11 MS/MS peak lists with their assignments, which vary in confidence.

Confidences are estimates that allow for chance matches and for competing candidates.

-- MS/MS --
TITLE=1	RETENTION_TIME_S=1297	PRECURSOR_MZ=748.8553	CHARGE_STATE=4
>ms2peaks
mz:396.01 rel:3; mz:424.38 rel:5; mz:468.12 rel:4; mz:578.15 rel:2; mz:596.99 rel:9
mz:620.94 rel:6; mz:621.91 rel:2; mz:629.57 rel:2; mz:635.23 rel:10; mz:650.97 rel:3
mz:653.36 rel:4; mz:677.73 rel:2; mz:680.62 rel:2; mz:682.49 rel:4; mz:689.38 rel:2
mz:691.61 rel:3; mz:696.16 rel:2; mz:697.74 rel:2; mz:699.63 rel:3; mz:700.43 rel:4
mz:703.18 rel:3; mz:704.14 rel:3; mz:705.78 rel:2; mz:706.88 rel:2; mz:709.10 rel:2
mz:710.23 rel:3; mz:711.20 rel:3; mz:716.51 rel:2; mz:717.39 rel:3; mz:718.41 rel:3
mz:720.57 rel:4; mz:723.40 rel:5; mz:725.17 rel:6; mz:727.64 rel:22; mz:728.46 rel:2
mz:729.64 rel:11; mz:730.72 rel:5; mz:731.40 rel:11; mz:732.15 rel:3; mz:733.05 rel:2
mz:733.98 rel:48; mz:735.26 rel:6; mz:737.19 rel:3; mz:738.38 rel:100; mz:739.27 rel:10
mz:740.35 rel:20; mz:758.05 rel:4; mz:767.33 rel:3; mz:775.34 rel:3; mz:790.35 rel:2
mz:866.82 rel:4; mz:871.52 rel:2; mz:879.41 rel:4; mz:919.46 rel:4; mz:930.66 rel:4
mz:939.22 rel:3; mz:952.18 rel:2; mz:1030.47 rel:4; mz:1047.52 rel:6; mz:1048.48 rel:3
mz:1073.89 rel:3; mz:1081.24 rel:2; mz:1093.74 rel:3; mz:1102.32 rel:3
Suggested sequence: (+304.21)-YGQHGSGSRQSSGHGRQ(+0.98)GSGSGQSPSR via the M+1 peak
P(correct): 50%
Other candidates: (+304.21)-YGQHGSGSRQ(+0.98)SSGHGRQGSGSGQSPSR via the M+1 peak (confidence 35%)
Fragment annotation for the first candidate:
596.99 b15^3+
635.23 b3-H2O
653.36 b3
718.41 y7
775.34 y8
790.35 b4
879.41 y18^2+
919.46 y10
1030.47 y11-H2O

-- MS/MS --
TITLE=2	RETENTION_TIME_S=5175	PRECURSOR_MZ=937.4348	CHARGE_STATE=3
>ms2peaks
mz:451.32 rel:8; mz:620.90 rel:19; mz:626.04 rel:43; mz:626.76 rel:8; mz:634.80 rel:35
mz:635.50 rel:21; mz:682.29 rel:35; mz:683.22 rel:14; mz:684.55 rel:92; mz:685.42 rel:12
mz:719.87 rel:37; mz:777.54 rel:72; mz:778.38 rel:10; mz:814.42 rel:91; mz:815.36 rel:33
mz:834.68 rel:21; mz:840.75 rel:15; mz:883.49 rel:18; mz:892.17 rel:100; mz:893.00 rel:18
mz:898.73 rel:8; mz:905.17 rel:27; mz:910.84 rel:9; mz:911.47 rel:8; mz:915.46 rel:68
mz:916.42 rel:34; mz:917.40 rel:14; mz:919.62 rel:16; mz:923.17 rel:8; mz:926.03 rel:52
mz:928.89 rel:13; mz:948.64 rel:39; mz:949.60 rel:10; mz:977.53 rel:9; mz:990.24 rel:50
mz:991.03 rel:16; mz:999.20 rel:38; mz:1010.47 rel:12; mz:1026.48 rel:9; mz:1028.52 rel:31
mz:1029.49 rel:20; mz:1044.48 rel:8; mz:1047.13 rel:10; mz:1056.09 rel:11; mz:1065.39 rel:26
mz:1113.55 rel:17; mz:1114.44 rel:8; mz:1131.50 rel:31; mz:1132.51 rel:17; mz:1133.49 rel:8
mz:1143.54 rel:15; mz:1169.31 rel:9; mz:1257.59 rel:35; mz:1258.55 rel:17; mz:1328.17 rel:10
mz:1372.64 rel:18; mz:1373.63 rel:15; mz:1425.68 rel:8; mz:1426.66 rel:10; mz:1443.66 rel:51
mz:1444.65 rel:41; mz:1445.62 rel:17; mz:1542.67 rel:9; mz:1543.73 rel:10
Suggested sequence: (+304.21)-LC(+45.99)DFGSASHVADNDITPY(+79.97)LVSR
P(correct): 99%
Other candidates: -
Fragment annotation:
634.80 b9^2+
682.29 b3
683.22 b3 13C
684.55 b10^2+
719.87 b11^2+
777.54 b12^2+
814.42 y6
815.36 y6 13C
834.68 b13^2+
840.75 y14^2+
892.17 b14^2+
915.46 y7
916.42 y7 13C
919.62 y16^2+
948.64 b15^2+
999.20 b16^2+
1010.47 y8-H2O
1026.48 b7-H2O
1028.52 y8
1029.49 y8 13C
1044.48 b7
1056.09 y19-H2O^2+
1065.39 y19^2+
1113.55 b8-H2O or y20-H2O^2+
1131.50 b8
1132.51 b8 13C
1143.54 y9
1169.31 b18^2+
1257.59 y10
1258.55 y10 13C
1372.64 y11
1373.63 y11 13C
1425.68 y12-H2O
1426.66 y12-NH3
1443.66 y12
1444.65 y12 13C
1542.67 y13
1543.73 y13 13C

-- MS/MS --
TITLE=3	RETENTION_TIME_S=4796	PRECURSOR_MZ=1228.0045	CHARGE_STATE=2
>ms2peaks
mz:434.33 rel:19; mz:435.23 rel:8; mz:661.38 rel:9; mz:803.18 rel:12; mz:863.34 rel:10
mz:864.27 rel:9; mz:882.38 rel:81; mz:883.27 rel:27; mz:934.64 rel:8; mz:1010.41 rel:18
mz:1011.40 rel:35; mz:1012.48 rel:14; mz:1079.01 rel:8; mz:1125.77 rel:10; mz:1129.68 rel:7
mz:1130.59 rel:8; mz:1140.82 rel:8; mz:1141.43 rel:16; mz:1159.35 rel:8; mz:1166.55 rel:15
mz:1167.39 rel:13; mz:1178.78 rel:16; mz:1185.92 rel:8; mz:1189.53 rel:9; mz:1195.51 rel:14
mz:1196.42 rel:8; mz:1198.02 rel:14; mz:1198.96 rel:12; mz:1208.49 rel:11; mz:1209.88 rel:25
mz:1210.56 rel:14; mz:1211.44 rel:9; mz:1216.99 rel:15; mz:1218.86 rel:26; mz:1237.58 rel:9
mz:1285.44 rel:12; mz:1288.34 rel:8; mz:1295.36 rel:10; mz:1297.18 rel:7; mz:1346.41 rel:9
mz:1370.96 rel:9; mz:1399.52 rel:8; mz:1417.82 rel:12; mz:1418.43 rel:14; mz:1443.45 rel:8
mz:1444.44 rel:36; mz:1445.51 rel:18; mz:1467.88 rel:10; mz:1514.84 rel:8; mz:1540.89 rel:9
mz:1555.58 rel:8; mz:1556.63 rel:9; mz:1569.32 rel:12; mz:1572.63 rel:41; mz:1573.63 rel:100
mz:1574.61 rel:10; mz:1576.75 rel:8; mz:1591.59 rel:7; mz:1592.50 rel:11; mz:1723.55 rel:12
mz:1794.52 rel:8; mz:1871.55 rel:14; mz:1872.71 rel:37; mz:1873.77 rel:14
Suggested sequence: (+304.21)-EC(+45.99)PSDEC(+45.99)GAGVFMASHFDR via the M+1 peak
P(correct): 99%
Other candidates: -
Fragment annotation:
434.33 b1
661.38 y5
863.34 y7
882.38 b5
883.27 b5 13C
1010.41 y8
1011.40 b6
1012.48 b6 13C
1166.55 y10
1167.39 y10 13C
1237.58 y11
1288.34 b9
1443.45 y13
1444.44 b11
1445.51 b11 13C
1555.58 y14-NH3
1556.63 y14-NH3 13C
1572.63 y14
1573.63 b12-H2O
1574.61 b12-H2O 13C
1591.59 b12

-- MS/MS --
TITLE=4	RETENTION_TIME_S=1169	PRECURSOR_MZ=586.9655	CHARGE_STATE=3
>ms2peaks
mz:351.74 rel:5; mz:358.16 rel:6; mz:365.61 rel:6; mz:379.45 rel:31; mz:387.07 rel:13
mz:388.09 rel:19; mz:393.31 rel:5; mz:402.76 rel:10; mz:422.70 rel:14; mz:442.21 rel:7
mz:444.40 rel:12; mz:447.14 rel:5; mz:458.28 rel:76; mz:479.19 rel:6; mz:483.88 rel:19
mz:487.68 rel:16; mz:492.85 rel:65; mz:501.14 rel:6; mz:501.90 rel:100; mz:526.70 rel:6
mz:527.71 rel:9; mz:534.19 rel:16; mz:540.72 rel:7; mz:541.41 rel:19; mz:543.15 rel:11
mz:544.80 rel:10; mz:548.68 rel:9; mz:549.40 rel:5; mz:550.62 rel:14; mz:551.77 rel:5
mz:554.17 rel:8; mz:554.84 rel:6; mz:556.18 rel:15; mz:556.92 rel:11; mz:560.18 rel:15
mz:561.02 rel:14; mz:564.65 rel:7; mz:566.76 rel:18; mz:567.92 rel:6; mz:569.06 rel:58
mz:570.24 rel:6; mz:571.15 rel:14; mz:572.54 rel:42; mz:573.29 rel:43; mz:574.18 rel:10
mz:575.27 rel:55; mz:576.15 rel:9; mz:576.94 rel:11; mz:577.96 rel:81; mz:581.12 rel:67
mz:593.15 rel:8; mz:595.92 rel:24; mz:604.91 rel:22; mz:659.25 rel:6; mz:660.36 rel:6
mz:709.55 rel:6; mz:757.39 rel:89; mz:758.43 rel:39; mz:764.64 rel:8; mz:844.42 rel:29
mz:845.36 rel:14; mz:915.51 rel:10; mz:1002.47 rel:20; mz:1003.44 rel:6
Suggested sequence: (+304.21)-HGSGSGQSPSPSR(+0.98)GR
P(correct): 85%
Other candidates: -
Fragment annotation:
379.45 y7^2+
422.70 y8^2+
442.21 b1
458.28 b7^2+
492.85 b8-H2O^2+
501.90 b8^2+
541.41 b9-H2O^2+
556.18 y5-NH3
573.29 y5
574.18 y5 13C
581.12 prec-H2O^3+
659.25 y14^2+
757.39 y7
758.43 y7 13C
764.64 b13^2+
844.42 y8
845.36 y8 13C
915.51 b7
1002.47 b8
1003.44 b8 13C

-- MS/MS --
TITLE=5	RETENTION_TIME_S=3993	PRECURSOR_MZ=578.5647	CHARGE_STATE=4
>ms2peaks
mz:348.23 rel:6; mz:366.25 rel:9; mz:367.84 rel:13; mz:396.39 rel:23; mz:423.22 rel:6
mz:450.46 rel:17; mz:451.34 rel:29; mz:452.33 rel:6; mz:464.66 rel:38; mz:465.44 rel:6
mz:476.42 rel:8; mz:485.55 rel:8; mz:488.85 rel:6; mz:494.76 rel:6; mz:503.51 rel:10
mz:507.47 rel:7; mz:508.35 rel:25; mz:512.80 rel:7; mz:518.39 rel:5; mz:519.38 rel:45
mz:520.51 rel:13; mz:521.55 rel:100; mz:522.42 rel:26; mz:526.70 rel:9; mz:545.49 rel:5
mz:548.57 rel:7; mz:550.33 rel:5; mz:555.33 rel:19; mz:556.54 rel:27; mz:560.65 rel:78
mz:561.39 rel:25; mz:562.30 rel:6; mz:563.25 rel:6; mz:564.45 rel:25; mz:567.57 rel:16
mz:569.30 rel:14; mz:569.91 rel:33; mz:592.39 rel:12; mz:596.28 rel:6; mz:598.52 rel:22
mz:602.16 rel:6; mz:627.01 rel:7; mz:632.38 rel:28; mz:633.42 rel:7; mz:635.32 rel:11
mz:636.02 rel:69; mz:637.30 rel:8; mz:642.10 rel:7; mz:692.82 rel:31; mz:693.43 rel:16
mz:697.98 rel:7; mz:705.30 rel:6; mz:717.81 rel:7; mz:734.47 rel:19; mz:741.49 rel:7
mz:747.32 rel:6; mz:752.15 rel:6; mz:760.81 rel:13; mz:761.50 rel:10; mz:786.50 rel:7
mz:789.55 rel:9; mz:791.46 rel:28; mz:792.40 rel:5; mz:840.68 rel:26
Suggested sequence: unknown

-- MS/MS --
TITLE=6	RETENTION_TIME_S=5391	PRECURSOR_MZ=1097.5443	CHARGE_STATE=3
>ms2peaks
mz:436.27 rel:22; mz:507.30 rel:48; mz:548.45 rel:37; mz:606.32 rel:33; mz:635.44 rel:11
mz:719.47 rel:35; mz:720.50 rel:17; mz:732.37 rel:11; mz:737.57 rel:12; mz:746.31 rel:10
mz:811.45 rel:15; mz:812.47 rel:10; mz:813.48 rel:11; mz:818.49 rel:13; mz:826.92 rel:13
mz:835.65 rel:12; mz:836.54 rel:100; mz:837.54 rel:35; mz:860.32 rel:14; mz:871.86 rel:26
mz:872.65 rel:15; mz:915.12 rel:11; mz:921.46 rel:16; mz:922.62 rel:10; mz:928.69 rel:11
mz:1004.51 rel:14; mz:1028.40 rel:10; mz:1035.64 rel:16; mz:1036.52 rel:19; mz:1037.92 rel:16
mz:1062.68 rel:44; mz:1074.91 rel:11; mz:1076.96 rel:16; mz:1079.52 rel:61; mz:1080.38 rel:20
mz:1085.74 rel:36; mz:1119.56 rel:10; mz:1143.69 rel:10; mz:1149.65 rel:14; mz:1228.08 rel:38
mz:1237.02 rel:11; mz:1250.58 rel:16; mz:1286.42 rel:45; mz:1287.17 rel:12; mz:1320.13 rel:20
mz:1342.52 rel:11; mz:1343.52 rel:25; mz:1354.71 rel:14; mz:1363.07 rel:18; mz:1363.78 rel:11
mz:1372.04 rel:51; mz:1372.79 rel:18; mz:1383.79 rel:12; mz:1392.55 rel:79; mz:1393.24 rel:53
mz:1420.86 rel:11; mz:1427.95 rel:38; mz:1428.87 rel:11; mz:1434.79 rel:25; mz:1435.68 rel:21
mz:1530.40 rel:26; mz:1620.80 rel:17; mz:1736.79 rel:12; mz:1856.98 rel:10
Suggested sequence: (+304.21)-ITAFVPNDGC(+45.99)LNFIEEN(+0.98)DEVLVAGFGR
P(correct): 60%
Other candidates: (+304.21)-ITAFVPNDGC(+45.99)LN(+0.98)FIEENDEVLVAGFGR (confidence 15%); (+304.21)-ITAFVPN(+0.98)DGC(+45.99)LNFIEENDEVLVAGFGR (confidence 10%)
Fragment annotation for the first candidate:
436.27 y4
507.30 y5
606.32 y6
719.47 y7
720.50 y7 13C
737.57 b4
818.49 y8
836.54 b5
837.54 b5 13C
871.86 b13^2+
928.69 b14^2+
1036.52 y18^2+
1062.68 y10
1228.08 y22^2+
1237.02 b19^2+
1286.42 b20^2+
1343.52 b21^2+
1383.79 b22-H2O^2+
1392.55 b22^2+
1530.40 b25^2+

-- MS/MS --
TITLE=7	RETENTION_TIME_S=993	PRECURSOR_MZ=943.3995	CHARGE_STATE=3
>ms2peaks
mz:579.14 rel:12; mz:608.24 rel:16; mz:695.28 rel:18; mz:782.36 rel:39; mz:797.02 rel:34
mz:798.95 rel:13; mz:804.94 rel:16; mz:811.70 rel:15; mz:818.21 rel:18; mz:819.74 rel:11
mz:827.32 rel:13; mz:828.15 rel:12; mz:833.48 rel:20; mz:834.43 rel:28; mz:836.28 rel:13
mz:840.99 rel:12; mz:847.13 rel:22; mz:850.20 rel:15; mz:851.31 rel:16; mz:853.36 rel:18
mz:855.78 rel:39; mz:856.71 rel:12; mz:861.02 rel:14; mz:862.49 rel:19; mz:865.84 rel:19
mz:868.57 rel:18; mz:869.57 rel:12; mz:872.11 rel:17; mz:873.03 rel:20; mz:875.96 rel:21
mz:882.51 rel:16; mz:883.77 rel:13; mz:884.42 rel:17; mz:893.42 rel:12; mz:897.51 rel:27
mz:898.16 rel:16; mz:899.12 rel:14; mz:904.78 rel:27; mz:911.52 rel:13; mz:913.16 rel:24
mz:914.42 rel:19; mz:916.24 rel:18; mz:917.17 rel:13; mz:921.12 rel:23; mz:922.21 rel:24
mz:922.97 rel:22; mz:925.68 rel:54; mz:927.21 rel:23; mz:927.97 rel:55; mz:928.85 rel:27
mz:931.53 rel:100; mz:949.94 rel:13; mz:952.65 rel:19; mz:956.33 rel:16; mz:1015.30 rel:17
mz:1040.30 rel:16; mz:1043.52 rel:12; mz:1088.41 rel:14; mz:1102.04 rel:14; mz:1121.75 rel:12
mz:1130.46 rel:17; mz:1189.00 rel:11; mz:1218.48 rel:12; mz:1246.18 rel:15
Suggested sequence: (+304.21)-SSSSSSSSSSSSSSSSSSSSSSSSSDGR via the M+1 peak
P(correct): 90%
Other candidates: -
Fragment annotation:
608.24 y6
695.28 y7
782.36 y8
797.02 b15-H2O^2+
827.32 b6 or y18^2+
914.42 b7
956.33 y10
1043.52 y11
1088.41 b9 or y24^2+
1130.46 y12
1218.48 y27^2+

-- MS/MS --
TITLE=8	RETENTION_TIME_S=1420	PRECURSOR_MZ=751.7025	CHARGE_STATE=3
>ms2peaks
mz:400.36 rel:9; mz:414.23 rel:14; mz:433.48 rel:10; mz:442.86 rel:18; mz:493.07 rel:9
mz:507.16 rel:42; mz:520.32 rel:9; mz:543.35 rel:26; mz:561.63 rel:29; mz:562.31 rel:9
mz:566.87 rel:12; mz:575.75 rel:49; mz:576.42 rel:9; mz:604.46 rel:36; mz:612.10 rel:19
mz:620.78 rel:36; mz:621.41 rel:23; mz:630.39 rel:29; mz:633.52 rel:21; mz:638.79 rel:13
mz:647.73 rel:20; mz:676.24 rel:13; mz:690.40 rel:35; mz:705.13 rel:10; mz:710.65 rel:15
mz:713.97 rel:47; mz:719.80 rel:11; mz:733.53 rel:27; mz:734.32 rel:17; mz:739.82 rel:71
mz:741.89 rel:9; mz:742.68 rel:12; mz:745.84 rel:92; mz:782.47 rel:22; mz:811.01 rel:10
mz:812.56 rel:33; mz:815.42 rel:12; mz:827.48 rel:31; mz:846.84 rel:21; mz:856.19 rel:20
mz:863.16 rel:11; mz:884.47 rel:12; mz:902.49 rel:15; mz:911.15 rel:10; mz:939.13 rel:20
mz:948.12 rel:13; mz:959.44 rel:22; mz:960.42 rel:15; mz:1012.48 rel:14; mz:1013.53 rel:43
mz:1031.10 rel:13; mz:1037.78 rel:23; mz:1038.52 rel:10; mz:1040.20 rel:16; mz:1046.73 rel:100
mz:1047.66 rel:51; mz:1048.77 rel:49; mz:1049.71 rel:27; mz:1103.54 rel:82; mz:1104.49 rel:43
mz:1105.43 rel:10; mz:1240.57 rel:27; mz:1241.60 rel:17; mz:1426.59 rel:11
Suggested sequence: (+304.21)-QSLGHGQ(+0.98)HGSGSGQSPSPSR
P(correct): 98%
Other candidates: -
Fragment annotation:
414.23 b5^2+ or y13^3+
442.86 b6^2+
507.16 b7^2+
520.32 b2
543.35 y5
575.75 b8^2+
604.46 b9^2+
620.78 y13^2+
630.39 y6
633.52 b3
647.73 b10^2+
676.24 b11^2+ or y14-H2O^2+
690.40 b4
713.97 y15^2+
719.80 b12^2+
745.84 prec-H2O^3+
782.47 y16^2+
811.01 y17^2+
812.56 b14^2+
815.42 y8
827.48 b5
856.19 b15^2+
884.47 b6
902.49 y9
911.15 y19^2+
939.13 b17-H2O^2+
948.12 b17^2+
959.44 y10
960.42 y10 13C
1013.53 b7
1031.10 b19-H2O^2+
1040.20 b19^2+
1103.54 y12
1104.49 y12 13C
1240.57 y13
1241.60 y13 13C
1426.59 y15

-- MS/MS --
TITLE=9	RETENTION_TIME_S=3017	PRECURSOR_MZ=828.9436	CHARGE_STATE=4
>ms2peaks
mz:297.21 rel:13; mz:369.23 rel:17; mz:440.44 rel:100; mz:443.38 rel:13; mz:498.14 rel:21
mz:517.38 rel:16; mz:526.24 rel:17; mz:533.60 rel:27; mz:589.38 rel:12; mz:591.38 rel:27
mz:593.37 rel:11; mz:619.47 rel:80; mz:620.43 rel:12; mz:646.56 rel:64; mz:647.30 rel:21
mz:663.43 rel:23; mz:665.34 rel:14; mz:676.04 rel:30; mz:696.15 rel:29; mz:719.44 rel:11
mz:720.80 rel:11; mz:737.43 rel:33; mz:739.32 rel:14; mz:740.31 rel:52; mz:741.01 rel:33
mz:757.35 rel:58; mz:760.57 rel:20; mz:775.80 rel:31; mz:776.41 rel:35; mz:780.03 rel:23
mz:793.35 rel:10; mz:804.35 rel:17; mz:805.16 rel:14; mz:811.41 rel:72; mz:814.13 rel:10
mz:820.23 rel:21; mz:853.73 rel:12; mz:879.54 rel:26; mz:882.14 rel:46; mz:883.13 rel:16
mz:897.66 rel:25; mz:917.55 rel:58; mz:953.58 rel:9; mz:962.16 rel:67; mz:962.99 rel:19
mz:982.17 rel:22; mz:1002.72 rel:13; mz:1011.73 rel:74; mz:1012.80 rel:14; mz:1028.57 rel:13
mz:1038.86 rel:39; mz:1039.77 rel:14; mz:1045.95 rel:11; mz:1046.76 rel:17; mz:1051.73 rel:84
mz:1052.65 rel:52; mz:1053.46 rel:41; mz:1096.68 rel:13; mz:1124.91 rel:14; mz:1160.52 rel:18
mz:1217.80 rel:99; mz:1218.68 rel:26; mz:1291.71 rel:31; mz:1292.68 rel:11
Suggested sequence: (+304.21)-K(+304.21)GQEADLEAGGEEVPEAN(+0.98)GSAGK(+304.21)R
P(correct): 95%
Other candidates: -
Fragment annotation:
369.23 b1^2+
440.44 y6^2+
526.24 b4^2+
533.60 y8^2+
589.38 y2-H2O
619.47 b6^2+
646.56 y10^2+ or y3-H2O
676.04 b7^2+
696.15 y11^2+
737.43 b1
740.31 b8^2+
760.57 y12^2+
775.80 b9^2+
853.73 y14^2+
879.54 y6
882.14 y15^2+
897.66 b12^2+
917.55 y16^2+
962.16 b13^2+
982.17 y17^2+
1002.72 b14-H2O^2+
1011.73 b14^2+
1038.86 y18^2+
1051.73 b4
1052.65 b4 13C
1124.91 b16^2+
1160.52 b17^2+
1217.80 b18^2+
1291.71 y10
1292.68 y10 13C

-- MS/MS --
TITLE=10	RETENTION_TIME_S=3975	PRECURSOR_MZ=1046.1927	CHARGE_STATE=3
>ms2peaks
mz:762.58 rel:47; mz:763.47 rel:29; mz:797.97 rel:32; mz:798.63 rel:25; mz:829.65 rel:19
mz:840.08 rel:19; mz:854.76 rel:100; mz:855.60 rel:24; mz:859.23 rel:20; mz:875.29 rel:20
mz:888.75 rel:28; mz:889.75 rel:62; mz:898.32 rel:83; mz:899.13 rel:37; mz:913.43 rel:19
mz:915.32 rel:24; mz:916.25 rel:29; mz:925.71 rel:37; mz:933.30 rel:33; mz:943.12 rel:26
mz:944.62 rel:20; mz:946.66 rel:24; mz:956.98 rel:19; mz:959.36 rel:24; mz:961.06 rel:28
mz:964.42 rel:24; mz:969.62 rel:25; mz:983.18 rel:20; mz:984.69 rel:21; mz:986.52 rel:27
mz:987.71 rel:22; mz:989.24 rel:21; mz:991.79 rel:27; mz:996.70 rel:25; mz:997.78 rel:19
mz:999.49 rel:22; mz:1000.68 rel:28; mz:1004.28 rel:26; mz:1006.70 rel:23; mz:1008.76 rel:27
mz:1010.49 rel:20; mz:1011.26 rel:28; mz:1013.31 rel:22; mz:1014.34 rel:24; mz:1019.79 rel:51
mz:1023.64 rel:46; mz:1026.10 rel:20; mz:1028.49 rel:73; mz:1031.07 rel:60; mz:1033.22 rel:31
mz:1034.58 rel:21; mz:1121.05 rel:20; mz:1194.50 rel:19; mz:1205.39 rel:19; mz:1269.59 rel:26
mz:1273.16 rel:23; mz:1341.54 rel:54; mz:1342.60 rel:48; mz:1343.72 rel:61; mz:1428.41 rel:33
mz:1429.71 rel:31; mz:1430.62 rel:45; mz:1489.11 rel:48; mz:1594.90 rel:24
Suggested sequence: (+304.21)-K(+304.21)AEDIENDALSPEEQEEC(+45.99)K(+304.21) via the M+1 peak
P(correct): 80%
Other candidates: (+304.21)-K(+304.21)AEDIEN(+0.98)DALSPEEQEEC(+45.99)K(+304.21) (confidence 5%)
Fragment annotation for the first candidate:
797.97 b9^2+
854.76 b10^2+
898.32 b11^2+
946.66 b12^2+
986.52 y5
987.71 y5 13C
1011.26 b13^2+
1034.58 b4-H2O
1341.54 y8
1342.60 y8 13C
1428.41 y9
1594.90 b9

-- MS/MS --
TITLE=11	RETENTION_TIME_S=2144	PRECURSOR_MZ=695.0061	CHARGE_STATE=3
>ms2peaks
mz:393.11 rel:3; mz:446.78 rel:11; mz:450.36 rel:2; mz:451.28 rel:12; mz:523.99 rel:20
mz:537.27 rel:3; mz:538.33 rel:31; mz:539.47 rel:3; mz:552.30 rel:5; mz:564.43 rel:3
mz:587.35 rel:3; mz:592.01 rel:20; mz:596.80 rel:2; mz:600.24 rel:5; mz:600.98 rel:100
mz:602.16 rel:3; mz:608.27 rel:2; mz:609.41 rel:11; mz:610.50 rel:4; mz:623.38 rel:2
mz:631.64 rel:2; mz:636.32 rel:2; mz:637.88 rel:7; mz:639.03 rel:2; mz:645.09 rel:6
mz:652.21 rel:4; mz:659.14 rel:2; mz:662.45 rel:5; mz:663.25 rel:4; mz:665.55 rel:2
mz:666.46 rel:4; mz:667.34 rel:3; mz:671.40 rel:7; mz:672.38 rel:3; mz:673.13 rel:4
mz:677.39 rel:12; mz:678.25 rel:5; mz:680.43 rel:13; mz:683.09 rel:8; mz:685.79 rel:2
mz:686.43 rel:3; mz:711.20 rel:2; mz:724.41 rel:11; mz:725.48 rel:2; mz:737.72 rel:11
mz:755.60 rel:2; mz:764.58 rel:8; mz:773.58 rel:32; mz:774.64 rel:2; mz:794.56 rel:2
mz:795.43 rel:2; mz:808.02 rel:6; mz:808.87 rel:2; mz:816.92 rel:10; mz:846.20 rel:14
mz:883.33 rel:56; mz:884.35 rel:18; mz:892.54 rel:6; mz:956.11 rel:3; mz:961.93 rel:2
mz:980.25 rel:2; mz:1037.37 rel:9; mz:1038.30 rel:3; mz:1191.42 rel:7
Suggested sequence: ATC(+45.99)APQHGAPGPGPADASK(+304.21)
P(correct): 99%
Other candidates: -
Fragment annotation:
393.11 b4
446.78 y6^2+
451.28 y1
523.99 y8^2+
538.33 y2
539.47 y2 13C
552.30 y9^2+
592.01 y10-H2O^2+
600.24 b6-H2O
600.98 y10^2+
609.41 y3
610.50 y3 13C
680.43 b15^2+
724.41 y4
725.48 y4 13C
737.72 b16^2+
773.58 b17^2+
795.43 y5
816.92 b18^2+
846.20 y15^2+
883.33 b9
884.35 b9 13C
892.54 y6
956.11 y17^2+
1037.37 b11
1038.30 b11 13C
1191.42 b13

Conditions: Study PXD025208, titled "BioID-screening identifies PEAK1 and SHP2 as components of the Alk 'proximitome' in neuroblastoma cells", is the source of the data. Material from Homo sapiens was analysed. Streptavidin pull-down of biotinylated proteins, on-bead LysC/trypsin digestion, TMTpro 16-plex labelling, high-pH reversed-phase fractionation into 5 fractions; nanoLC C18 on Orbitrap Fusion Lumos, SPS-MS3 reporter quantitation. The sample: strain: neuroblastoma cell line expressing inducible ALK-BirA*; material: cells; extract: streptavidin pull-down of biotinylated proteins. Proteolytic enzyme: trypsin. Instrument: Orbitrap Fusion Lumos, CID. The fragment scans are low resolution (about ±0.5 m/z).